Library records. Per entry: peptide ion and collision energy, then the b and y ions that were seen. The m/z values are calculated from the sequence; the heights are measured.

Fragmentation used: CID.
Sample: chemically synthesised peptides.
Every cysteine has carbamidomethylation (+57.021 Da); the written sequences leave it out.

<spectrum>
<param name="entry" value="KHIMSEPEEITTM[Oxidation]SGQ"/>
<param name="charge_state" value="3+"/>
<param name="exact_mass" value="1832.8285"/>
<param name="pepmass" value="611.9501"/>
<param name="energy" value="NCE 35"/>
<data>
  <ion productMz="204.098" i="1.0" annotation="y2"/>
  <ion productMz="291.130" i="4.0" annotation="y3"/>
  <ion productMz="363.684" i="10.0" annotation="b6^2+"/>
  <ion productMz="379.245" i="2.0" annotation="b3"/>
  <ion productMz="438.165" i="3.0" annotation="y4"/>
  <ion productMz="476.731" i="8.0" annotation="b8^2+"/>
  <ion productMz="510.286" i="3.0" annotation="b4"/>
  <ion productMz="539.213" i="10.0" annotation="y5"/>
  <ion productMz="541.253" i="16.0" annotation="b9^2+"/>
  <ion productMz="597.318" i="20.0" annotation="b5"/>
  <ion productMz="640.261" i="17.0" annotation="y6"/>
  <ion productMz="648.319" i="10.0" annotation="b11^2+"/>
  <ion productMz="698.842" i="6.0" annotation="b12^2+"/>
  <ion productMz="726.360" i="5.0" annotation="b6"/>
  <ion productMz="753.345" i="8.0" annotation="y7"/>
  <ion productMz="772.360" i="35.0" annotation="b13^2+"/>
  <ion productMz="815.876" i="25.0" annotation="b14^2+"/>
  <ion productMz="844.387" i="100.0" annotation="b15^2+"/>
  <ion productMz="853.374" i="5.0" annotation="y15^2+"/>
  <ion productMz="882.387" i="3.0" annotation="y8"/>
  <ion productMz="952.456" i="1.0" annotation="b8"/>
  <ion productMz="1081.498" i="2.0" annotation="b9"/>
  <ion productMz="1108.483" i="5.0" annotation="y10"/>
</data>
</spectrum>

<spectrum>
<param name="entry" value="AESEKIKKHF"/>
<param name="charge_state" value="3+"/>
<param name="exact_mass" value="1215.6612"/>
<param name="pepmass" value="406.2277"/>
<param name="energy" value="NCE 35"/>
<data>
  <ion productMz="166.086" i="6.0" annotation="y1"/>
  <ion productMz="201.087" i="14.0" annotation="b2"/>
  <ion productMz="303.145" i="6.0" annotation="y2"/>
  <ion productMz="400.761" i="20.0" annotation="y6^2+"/>
  <ion productMz="417.162" i="4.0" annotation="b4"/>
  <ion productMz="457.769" i="8.0" annotation="b8^2+"/>
  <ion productMz="465.282" i="3.0" annotation="y7^2+"/>
  <ion productMz="508.798" i="100.0" annotation="y8^2+"/>
  <ion productMz="526.298" i="18.0" annotation="b9^2+"/>
  <ion productMz="573.319" i="20.0" annotation="y9^2+"/>
  <ion productMz="914.531" i="1.0" annotation="b8"/>
</data>
</spectrum>

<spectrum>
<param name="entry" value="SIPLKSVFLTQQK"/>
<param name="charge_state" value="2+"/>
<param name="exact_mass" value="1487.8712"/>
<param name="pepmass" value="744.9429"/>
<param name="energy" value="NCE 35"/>
<data>
  <ion productMz="504.278" i="5.0" annotation="y4"/>
  <ion productMz="539.355" i="5.0" annotation="b5"/>
  <ion productMz="617.362" i="4.0" annotation="y5"/>
  <ion productMz="626.387" i="2.0" annotation="b6"/>
  <ion productMz="644.885" i="100.0" annotation="y11^2+"/>
  <ion productMz="671.890" i="4.0" annotation="b12^2+"/>
  <ion productMz="764.430" i="7.0" annotation="y6"/>
  <ion productMz="863.499" i="5.0" annotation="y7"/>
  <ion productMz="950.531" i="18.0" annotation="y8"/>
  <ion productMz="985.608" i="2.0" annotation="b9"/>
  <ion productMz="1078.625" i="5.0" annotation="y9"/>
  <ion productMz="1191.710" i="1.0" annotation="y10"/>
  <ion productMz="1288.762" i="6.0" annotation="y11"/>
  <ion productMz="1342.773" i="1.0" annotation="b12"/>
</data>
</spectrum>

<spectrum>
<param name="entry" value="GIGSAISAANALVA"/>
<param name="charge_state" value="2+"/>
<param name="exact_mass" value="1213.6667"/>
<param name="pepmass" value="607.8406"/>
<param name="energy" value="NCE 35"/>
<data>
  <ion productMz="189.123" i="5.6" annotation="y2"/>
  <ion productMz="558.325" i="5.6" annotation="y6"/>
  <ion productMz="586.320" i="16.7" annotation="b7"/>
  <ion productMz="728.394" i="11.1" annotation="b9"/>
  <ion productMz="913.474" i="16.7" annotation="b11"/>
  <ion productMz="1026.558" i="100.0" annotation="b12"/>
</data>
</spectrum>

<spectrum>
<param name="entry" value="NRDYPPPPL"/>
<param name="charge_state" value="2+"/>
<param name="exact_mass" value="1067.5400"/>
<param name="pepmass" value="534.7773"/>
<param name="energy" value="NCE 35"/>
<data>
  <ion productMz="229.155" i="4.0" annotation="y2"/>
  <ion productMz="323.651" i="18.0" annotation="b5^2+"/>
  <ion productMz="326.207" i="14.0" annotation="y3"/>
  <ion productMz="372.177" i="24.0" annotation="b6^2+"/>
  <ion productMz="386.178" i="2.0" annotation="b3"/>
  <ion productMz="420.704" i="100.0" annotation="b7^2+"/>
  <ion productMz="423.260" i="16.0" annotation="y4"/>
  <ion productMz="469.230" i="20.0" annotation="b8^2+"/>
  <ion productMz="477.756" i="2.0" annotation="y8^2+"/>
  <ion productMz="520.313" i="33.0" annotation="y5"/>
  <ion productMz="549.242" i="37.0" annotation="b4"/>
  <ion productMz="646.294" i="17.0" annotation="b5"/>
  <ion productMz="683.376" i="1.0" annotation="y6"/>
  <ion productMz="743.347" i="13.0" annotation="b6"/>
  <ion productMz="840.400" i="4.0" annotation="b7"/>
</data>
</spectrum>

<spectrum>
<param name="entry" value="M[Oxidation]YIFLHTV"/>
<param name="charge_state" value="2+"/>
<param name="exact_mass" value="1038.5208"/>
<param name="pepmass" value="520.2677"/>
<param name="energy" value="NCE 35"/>
<data>
  <ion productMz="219.134" i="15.0" annotation="y2"/>
  <ion productMz="311.106" i="57.0" annotation="b2"/>
  <ion productMz="356.193" i="20.0" annotation="y3"/>
  <ion productMz="365.218" i="2.0" annotation="y6^2+"/>
  <ion productMz="411.204" i="3.0" annotation="b6^2+"/>
  <ion productMz="424.190" i="75.0" annotation="b3"/>
  <ion productMz="446.750" i="8.0" annotation="y7^2+"/>
  <ion productMz="461.728" i="65.0" annotation="b7^2+"/>
  <ion productMz="469.277" i="17.0" annotation="y4"/>
  <ion productMz="571.258" i="12.0" annotation="b4"/>
  <ion productMz="616.345" i="100.0" annotation="y5"/>
  <ion productMz="684.343" i="11.0" annotation="b5"/>
  <ion productMz="729.429" i="69.0" annotation="y6"/>
  <ion productMz="821.401" i="9.0" annotation="b6"/>
  <ion productMz="892.493" i="4.0" annotation="y7"/>
  <ion productMz="922.449" i="5.0" annotation="b7"/>
</data>
</spectrum>

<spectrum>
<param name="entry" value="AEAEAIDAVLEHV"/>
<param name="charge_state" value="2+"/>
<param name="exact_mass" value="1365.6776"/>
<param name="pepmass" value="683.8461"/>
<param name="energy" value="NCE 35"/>
<data>
  <ion productMz="201.087" i="3.0" annotation="b2"/>
  <ion productMz="255.145" i="8.0" annotation="y2"/>
  <ion productMz="272.124" i="8.0" annotation="b3"/>
  <ion productMz="384.188" i="11.0" annotation="y3"/>
  <ion productMz="401.167" i="8.0" annotation="b4"/>
  <ion productMz="448.248" i="2.0" annotation="y8^2+"/>
  <ion productMz="472.204" i="15.0" annotation="b5"/>
  <ion productMz="497.272" i="57.0" annotation="y4"/>
  <ion productMz="548.288" i="4.0" annotation="y10^2+"/>
  <ion productMz="583.806" i="13.0" annotation="y11^2+"/>
  <ion productMz="585.288" i="34.0" annotation="b6"/>
  <ion productMz="596.340" i="22.0" annotation="y5"/>
  <ion productMz="625.307" i="100.0" annotation="b12^2+"/>
  <ion productMz="648.328" i="7.0" annotation="y12^2+"/>
  <ion productMz="667.377" i="16.0" annotation="y6"/>
  <ion productMz="700.315" i="7.0" annotation="b7"/>
  <ion productMz="771.352" i="11.0" annotation="b8"/>
  <ion productMz="782.404" i="61.0" annotation="y7"/>
  <ion productMz="870.420" i="47.0" annotation="b9"/>
  <ion productMz="895.488" i="39.0" annotation="y8"/>
  <ion productMz="966.525" i="28.0" annotation="y9"/>
  <ion productMz="983.504" i="11.0" annotation="b10"/>
  <ion productMz="1095.568" i="10.0" annotation="y10"/>
  <ion productMz="1112.547" i="6.0" annotation="b11"/>
  <ion productMz="1166.605" i="14.0" annotation="y11"/>
</data>
</spectrum>

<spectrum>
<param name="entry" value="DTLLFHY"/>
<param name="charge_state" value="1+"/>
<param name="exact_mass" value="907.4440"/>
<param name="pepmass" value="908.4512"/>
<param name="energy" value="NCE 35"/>
<data>
  <ion productMz="319.140" i="36.0" annotation="y2"/>
  <ion productMz="330.166" i="4.0" annotation="b3"/>
  <ion productMz="443.250" i="10.0" annotation="b4"/>
  <ion productMz="466.208" i="24.0" annotation="y3"/>
  <ion productMz="579.293" i="13.0" annotation="y4"/>
  <ion productMz="590.318" i="15.0" annotation="b5"/>
  <ion productMz="692.377" i="11.0" annotation="y5"/>
  <ion productMz="727.377" i="100.0" annotation="b6"/>
  <ion productMz="793.424" i="28.0" annotation="y6"/>
</data>
</spectrum>

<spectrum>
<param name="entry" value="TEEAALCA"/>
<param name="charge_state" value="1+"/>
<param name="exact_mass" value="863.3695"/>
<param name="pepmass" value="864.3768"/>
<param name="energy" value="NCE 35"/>
<data>
  <ion productMz="250.086" i="1.0" annotation="y2"/>
  <ion productMz="360.140" i="4.0" annotation="b3"/>
  <ion productMz="363.170" i="10.0" annotation="y3"/>
  <ion productMz="431.177" i="3.0" annotation="b4"/>
  <ion productMz="434.207" i="6.0" annotation="y4"/>
  <ion productMz="502.214" i="20.0" annotation="b5"/>
  <ion productMz="505.244" i="7.0" annotation="y5"/>
  <ion productMz="615.298" i="100.0" annotation="b6"/>
  <ion productMz="634.286" i="14.0" annotation="y6"/>
  <ion productMz="775.329" i="89.0" annotation="b7"/>
</data>
</spectrum>

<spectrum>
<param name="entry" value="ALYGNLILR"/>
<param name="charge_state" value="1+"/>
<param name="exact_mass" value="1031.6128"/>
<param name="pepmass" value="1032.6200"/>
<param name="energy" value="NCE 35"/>
<data>
  <ion productMz="348.192" i="7.6" annotation="b3"/>
  <ion productMz="401.287" i="18.2" annotation="y3"/>
  <ion productMz="405.213" i="4.5" annotation="b4"/>
  <ion productMz="514.371" i="25.8" annotation="y4"/>
  <ion productMz="519.256" i="30.3" annotation="b5"/>
  <ion productMz="628.414" i="16.7" annotation="y5"/>
  <ion productMz="632.340" i="100.0" annotation="b6"/>
  <ion productMz="685.436" i="39.4" annotation="y6"/>
  <ion productMz="745.424" i="47.0" annotation="b7"/>
  <ion productMz="848.499" i="42.4" annotation="y7"/>
  <ion productMz="858.508" i="22.7" annotation="b8"/>
  <ion productMz="961.583" i="10.6" annotation="y8"/>
</data>
</spectrum>

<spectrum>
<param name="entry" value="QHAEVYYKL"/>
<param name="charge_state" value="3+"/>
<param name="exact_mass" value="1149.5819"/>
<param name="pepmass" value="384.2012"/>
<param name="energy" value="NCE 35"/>
<data>
  <ion productMz="132.102" i="4.0" annotation="y1"/>
  <ion productMz="169.085" i="3.0" annotation="b3^2+"/>
  <ion productMz="212.134" i="4.0" annotation="y3^2+"/>
  <ion productMz="233.606" i="8.0" annotation="b4^2+"/>
  <ion productMz="260.197" i="28.0" annotation="y2"/>
  <ion productMz="266.125" i="1.0" annotation="b2"/>
  <ion productMz="283.140" i="26.0" annotation="b5^2+"/>
  <ion productMz="293.665" i="100.0" annotation="y4^2+"/>
  <ion productMz="343.200" i="23.0" annotation="y5^2+"/>
  <ion productMz="364.672" i="44.0" annotation="b6^2+"/>
  <ion productMz="423.260" i="93.0" annotation="y3"/>
  <ion productMz="443.239" i="1.0" annotation="y7^2+"/>
  <ion productMz="446.203" i="2.0" annotation="b7^2+"/>
  <ion productMz="466.204" i="44.0" annotation="b4"/>
  <ion productMz="510.251" i="10.0" annotation="b8^2+"/>
  <ion productMz="511.769" i="2.0" annotation="y8^2+"/>
  <ion productMz="565.273" i="56.0" annotation="b5"/>
  <ion productMz="586.324" i="91.0" annotation="y4"/>
  <ion productMz="685.392" i="6.0" annotation="y5"/>
  <ion productMz="728.336" i="2.0" annotation="b6"/>
  <ion productMz="891.400" i="1.0" annotation="b7"/>
</data>
</spectrum>